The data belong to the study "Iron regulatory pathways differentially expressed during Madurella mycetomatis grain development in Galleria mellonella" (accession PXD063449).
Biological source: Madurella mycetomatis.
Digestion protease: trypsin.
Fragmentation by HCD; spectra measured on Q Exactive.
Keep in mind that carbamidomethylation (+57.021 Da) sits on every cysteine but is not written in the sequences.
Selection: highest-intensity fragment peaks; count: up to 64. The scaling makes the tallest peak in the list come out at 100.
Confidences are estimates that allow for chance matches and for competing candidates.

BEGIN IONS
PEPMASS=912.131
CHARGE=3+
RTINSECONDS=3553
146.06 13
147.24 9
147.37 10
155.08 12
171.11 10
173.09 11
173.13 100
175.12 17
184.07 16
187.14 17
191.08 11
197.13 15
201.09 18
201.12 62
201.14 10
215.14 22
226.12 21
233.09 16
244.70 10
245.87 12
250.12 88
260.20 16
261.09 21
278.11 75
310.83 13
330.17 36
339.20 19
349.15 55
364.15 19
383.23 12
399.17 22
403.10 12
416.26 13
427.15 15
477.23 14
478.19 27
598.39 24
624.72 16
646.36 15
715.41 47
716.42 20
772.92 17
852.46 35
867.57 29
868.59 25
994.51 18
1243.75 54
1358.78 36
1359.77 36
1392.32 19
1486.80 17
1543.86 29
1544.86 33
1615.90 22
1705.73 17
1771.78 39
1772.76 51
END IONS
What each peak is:
m/z 260.20: y2 +IK
m/z 187.14: y3 2+ +L
m/z 598.39: y5 +PQ
m/z 867.57: y7 +LR
m/z 1243.75: y11
m/z 1358.78: y12 +D
m/z 1543.86: y14 +GQ
m/z 994.51: y18 2+
m/z 278.11: b2 +NY
m/z 349.15: b3 +A
m/z 478.19: b4 +E
m/z 261.09: b2-NH3
m/z 250.12: a2
m/z 339.20: int(PQL)
m/z 364.15: int(YAE)
m/z 477.23: int(YAEL)
m/z 1359.77: y12 M+1
m/z 1544.86: y14 M+1
Candidate: NYAELGVEDEAGQDGGYVLRPQLIK 0.90
Modifications: none; Monoisotopic mass: 2733.3610 Da; Intensity explained: 42%; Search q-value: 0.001; Protein's organism: Madurella mycetomatis; Neutral mass: 2733.371 Da; Termini: one end was not made by the enzyme; Order not fixed by the main ion series: N1-Y2, L5-V7, E8-A11, G12-Q13, G15-V18, L19-R20, P21-Q22, I24-K25